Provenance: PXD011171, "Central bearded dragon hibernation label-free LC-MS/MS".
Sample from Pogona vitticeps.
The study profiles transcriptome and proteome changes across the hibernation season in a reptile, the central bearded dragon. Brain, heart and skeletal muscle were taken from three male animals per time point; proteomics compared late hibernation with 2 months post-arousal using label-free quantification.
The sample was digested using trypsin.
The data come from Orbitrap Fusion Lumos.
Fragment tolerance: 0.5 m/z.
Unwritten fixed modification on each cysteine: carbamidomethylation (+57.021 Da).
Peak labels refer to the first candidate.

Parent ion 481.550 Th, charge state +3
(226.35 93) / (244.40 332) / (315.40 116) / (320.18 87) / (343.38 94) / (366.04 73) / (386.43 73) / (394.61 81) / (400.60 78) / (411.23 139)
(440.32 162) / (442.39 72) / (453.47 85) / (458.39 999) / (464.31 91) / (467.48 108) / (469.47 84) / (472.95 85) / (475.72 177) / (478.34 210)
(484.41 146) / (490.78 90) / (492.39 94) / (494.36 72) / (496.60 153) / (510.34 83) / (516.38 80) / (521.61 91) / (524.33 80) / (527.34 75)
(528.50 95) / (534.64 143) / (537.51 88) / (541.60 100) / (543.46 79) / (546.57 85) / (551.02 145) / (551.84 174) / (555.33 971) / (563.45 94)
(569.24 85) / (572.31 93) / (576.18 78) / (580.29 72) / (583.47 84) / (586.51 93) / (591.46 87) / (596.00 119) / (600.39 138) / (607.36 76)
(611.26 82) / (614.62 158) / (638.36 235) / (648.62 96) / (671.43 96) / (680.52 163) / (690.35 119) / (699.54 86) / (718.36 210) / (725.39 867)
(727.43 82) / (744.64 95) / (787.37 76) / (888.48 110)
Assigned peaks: 244.40 = y2 +PK; 478.34 = y4 +YA; 638.36 = y5 +C; 725.39 = y6 +S; 888.48 = y7 +Y; 551.02 = y9^2+ +DP; 458.39 = b4; 555.33 = b5 +P; 718.36 = b6 +Y; 600.39 = b10^2+; 787.37 = b7-18; 527.34 = a5; 475.72 = p-18^3+
Top hit: RGEDPYSCYAPK
Certainty: high
Modifications: only the fixed ones | Molecular formula: C62H91N17O21S | Explained intensity: 47% | Backbone bonds with an ion: 7 of 11 | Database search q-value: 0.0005 | Protein match: Cytochrome c oxidase subunit 5B, mitochondrial (COX5B, A0ABM5G0W0) | Species: Pogona vitticeps | Order taken from the database: R1-E3, Y9-A10, P11-K12